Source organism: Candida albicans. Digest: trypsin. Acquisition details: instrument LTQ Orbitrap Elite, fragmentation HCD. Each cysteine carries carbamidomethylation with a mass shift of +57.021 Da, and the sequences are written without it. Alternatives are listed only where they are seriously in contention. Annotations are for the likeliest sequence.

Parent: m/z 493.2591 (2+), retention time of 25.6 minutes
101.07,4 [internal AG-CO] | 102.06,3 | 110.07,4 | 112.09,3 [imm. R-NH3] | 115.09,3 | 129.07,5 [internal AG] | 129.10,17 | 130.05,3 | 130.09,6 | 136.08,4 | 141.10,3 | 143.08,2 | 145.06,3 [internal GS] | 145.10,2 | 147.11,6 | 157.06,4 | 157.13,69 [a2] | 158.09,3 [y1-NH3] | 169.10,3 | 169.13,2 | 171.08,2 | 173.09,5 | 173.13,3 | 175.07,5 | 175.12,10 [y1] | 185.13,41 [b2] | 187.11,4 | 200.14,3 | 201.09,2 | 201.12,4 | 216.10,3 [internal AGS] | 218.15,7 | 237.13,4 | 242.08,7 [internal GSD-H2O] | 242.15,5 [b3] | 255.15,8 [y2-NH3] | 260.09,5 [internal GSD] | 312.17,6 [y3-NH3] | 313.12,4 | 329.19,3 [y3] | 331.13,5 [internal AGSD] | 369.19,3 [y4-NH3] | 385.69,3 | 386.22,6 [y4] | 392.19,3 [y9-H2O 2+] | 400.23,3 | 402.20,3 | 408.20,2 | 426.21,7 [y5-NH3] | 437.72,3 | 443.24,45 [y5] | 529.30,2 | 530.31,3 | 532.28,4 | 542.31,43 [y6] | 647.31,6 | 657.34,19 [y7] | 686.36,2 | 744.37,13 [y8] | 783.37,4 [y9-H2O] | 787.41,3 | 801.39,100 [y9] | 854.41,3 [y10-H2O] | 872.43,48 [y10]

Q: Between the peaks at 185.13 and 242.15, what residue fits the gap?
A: The gap amounts to 57.02; the matching residue is glycine (G) at residue mass 57.02.

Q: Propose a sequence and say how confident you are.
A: {"LAGSDVGGGPR": 0.99}

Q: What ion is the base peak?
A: The ion y9 accounts for m/z 801.39: the last 9 residues (GSDVGGGPR), charge 1+.

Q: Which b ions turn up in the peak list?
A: b2 and b3.

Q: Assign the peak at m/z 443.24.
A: The annotation at m/z 443.24 is y5, which stands for the last 5 residues (GGGPR), charge 1+.